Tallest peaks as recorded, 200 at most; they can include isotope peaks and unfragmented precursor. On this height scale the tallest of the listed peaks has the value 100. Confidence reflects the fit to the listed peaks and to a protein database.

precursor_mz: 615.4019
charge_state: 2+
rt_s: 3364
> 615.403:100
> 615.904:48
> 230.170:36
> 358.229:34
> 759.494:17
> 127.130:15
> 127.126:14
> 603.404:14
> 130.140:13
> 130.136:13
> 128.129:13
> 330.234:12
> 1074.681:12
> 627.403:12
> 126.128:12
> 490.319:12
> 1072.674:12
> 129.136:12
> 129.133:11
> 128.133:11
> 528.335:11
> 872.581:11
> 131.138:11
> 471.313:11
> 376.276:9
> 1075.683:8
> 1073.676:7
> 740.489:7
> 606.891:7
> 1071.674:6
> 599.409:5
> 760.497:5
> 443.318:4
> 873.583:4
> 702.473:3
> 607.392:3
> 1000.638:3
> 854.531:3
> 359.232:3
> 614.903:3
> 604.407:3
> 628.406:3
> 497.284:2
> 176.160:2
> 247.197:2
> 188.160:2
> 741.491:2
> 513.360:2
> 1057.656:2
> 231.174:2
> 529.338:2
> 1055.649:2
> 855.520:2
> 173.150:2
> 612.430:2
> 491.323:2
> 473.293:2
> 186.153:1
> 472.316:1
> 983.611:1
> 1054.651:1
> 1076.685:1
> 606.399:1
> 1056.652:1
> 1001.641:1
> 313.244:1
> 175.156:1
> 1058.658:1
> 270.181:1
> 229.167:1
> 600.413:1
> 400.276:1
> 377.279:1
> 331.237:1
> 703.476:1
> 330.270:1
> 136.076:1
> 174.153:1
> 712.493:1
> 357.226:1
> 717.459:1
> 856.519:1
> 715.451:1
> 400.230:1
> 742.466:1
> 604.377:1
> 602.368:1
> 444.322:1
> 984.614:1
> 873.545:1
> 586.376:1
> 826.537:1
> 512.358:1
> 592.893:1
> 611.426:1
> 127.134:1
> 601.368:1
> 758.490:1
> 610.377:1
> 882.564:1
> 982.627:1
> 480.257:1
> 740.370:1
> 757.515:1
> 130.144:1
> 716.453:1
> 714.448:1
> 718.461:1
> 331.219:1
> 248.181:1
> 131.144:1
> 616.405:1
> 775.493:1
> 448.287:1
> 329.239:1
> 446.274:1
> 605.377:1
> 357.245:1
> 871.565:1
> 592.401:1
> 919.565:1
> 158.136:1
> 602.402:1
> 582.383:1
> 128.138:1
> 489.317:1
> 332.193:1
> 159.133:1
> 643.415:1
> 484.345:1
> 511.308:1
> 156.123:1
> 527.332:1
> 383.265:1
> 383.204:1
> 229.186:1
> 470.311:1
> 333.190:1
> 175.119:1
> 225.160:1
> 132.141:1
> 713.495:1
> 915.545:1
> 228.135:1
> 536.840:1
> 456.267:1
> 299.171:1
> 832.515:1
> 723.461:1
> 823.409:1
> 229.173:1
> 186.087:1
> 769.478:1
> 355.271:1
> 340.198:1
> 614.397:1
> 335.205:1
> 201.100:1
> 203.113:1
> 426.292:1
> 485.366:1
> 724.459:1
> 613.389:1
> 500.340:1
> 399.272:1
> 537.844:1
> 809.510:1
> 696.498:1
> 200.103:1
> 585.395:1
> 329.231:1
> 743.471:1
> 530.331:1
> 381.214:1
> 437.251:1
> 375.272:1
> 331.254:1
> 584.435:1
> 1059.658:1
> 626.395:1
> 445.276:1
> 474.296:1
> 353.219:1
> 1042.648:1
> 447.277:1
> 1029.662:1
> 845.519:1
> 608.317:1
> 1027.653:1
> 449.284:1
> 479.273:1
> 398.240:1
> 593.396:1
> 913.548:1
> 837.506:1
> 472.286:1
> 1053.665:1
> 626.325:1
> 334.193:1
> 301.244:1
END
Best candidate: [TMT6plex]-QIGVLNK[TMT6plex]
Est. probability: 99%
Other contenders: none close
Modifications: a TMT 6/10/11-plex tag on the N-terminus and a TMT 6/10/11-plex tag on K7 | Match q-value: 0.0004 | Protein match: Trans-1,2-dihydrobenzene-1,2-diol dehydrogenase (Dmel\CG3609, Q9VQB4) | Position in protein: 325-331 | Organism: Drosophila melanogaster | Neutral mass: 1228.789 Da | Residues the ladder does not order: none
Fragment matches: {"126.128": "reporter ion", "127.126": "reporter ion", "127.130": "reporter ion", "127.134": "reporter ion", "128.129": "reporter ion", "128.133": "reporter ion", "128.138": "reporter ion", "129.133": "reporter ion", "129.136": "reporter ion", "130.136": "reporter ion", "130.140": "reporter ion", "130.144": "reporter ion", "131.138": "reporter ion", "131.144": "reporter ion", "132.141": "reporter ion iso1", "228.135": "int(LN)", "230.170": "intact tag", "231.174": "intact tag iso1", "270.181": "int(IGV)", "330.234": "a1", "331.237": "a1 iso1", "358.229": "b1", "359.232": "b1 iso1", "376.276": "y1", "377.279": "y1 iso1", "383.265": "int(IGVL)", "443.318": "a2", "444.322": "a2 iso1", "471.313": "b2", "472.316": "b2 iso1", "473.293": "y2-17", "474.296": "y2-17 iso1", "490.319": "y2", "491.323": "y2 iso1", "500.340": "a3", "511.308": "b3-17", "528.335": "b3", "529.338": "b3 iso1", "585.395": "y3-18", "586.376": "y3-17", "599.409": "a4", "600.413": "a4 iso1", "603.404": "y3", "604.407": "y3 iso1", "606.399": "precursor-18(2+)", "606.891": "precursor-17(2+)", "607.392": "precursor-17(2+) iso1", "610.377": "b4-17", "615.403": "precursor(2+)", "615.904": "precursor(2+) iso1", "616.405": "precursor(2+) iso2", "627.403": "b4", "628.406": "b4 iso1", "702.473": "y4", "703.476": "y4 iso1", "712.493": "a5", "713.495": "a5 iso1", "723.461": "b5-17", "724.459": "b5-17 iso1", "740.489": "b5", "741.491": "b5 iso1", "742.466": "y5-17", "743.471": "y5-17 iso1", "759.494": "y5", "760.497": "y5 iso1", "826.537": "a6", "837.506": "b6-17", "854.531": "b6", "872.581": "y6", "873.583": "y6 iso1"}
Apparently also in the isolation window: [TMT6plex]-VALVYGQM[Oxidation]NEPPGAR, charge 3, m/z 616.33; its peaks: y1 175.119, y4 400.230, b2 400.276, y5 497.284, b3 513.360, b4 612.430, y6 626.325, y7 740.370, b5 775.493, b6 832.515

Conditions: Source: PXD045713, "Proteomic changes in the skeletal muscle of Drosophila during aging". The sample comes from Drosophila melanogaster. Conditions of this sample: run type: fraction series; strain: w1118; material: thorax (skeletal muscle), male; mixed conditions: age 1 week and 8 weeks; fraction: 5. enzyme=trypsin. The instrument in this experiment was Orbitrap Fusion; ions were fragmented by HCD.